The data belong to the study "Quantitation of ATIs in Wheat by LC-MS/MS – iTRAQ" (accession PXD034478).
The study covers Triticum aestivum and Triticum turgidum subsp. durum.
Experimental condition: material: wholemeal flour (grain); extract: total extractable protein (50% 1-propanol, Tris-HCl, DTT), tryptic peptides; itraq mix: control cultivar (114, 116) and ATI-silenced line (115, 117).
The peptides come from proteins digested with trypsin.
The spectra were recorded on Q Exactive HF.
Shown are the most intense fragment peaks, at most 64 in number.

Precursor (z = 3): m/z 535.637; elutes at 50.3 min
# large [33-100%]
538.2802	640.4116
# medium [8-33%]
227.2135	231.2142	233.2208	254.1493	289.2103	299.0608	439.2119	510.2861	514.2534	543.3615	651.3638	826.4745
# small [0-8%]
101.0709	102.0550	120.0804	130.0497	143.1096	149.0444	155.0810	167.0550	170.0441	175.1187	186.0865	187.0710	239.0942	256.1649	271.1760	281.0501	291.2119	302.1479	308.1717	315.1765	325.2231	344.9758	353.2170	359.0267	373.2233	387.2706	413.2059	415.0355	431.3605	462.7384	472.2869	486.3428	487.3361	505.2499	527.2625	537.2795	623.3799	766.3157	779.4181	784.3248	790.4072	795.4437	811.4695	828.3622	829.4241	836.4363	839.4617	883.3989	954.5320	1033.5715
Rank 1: (itraq4)-YMVIQGEPGVVIR - 0.99
Monoisotopic mass: 1603.8878 Da
Intensity explained: 65%
Bonds covered: 11 of 12
Precursor neutral mass: 1603.889 Da
Stretches of unproven order: V11-I12
Annotated peaks: Q immonium = 101.0709, E immonium = 102.0550, internal PG = 155.0810, y1 = 175.1187, internal QG = 186.0865, internal GE = 187.0710, internal PGV = 254.1493, internal GVV = 256.1649, y2-NH3 = 271.1760, b1 = 308.1717, internal PGVV = 353.2170, y3 = 387.2706, b2 = 439.2119, y4 = 486.3428, a3 = 510.2861, b3 = 538.2802, y5 = 543.3615, y6-NH3 = 623.3799, y6 = 640.4116, b4 = 651.3638, b5 = 779.4181, y8 = 826.4745, b6 = 836.4363, y9 = 954.5320